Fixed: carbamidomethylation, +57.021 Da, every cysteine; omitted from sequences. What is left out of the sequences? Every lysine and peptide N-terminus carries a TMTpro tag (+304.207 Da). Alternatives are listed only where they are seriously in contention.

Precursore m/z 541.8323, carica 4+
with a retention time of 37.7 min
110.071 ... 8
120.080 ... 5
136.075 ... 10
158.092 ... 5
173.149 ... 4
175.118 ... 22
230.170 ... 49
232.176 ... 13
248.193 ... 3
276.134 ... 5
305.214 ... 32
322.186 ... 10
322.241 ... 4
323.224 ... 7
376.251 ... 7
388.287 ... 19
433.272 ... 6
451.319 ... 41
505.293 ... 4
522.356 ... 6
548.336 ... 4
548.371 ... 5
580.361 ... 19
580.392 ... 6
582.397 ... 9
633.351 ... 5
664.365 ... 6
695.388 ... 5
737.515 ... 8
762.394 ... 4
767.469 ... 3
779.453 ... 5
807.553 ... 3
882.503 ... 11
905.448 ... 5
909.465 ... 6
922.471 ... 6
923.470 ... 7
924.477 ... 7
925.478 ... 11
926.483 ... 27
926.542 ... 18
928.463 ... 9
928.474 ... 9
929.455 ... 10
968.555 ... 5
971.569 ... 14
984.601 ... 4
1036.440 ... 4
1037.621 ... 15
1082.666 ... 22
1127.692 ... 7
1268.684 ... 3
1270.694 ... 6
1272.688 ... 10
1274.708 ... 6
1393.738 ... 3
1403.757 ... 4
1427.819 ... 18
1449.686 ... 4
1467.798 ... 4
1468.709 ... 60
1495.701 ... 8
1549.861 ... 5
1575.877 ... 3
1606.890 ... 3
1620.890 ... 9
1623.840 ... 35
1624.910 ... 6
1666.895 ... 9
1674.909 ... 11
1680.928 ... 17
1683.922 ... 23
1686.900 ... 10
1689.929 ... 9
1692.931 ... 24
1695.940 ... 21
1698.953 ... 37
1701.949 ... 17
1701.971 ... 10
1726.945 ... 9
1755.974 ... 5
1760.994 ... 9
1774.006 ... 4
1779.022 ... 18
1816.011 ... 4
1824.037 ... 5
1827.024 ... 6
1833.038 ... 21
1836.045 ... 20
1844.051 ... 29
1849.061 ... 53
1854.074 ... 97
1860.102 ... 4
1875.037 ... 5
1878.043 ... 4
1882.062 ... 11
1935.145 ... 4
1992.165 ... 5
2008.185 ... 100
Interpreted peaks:
  451.319 y1 +K
  580.361 y2 +E
  695.388 y3 +D
  1127.692 y4 +K
  737.515 b1 +K
  1037.621 b4 +AND
  305.214 intact tag
Plausible peptides:
1) KANDKDEK (confidence 90%)
PTMs: only the fixed ones | Calculated mass: 2163.3006 Da | Intensity explained: 10% | Backbone bonds with an ion: 5 of 7 | Source protein: Serrate RNA effector molecule homolog (Srrt, Q99MR6) | Neutral mass: 2163.300 Da | Order taken from the database: A2-D4

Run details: Sample origin: Mus musculus. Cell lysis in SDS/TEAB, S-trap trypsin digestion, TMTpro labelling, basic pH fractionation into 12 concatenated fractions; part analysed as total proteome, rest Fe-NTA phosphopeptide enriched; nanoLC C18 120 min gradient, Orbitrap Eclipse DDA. The sample: material: chondrocytes; extract: total protein (unenriched); fraction: 12. The proteins underwent trypsin digestion.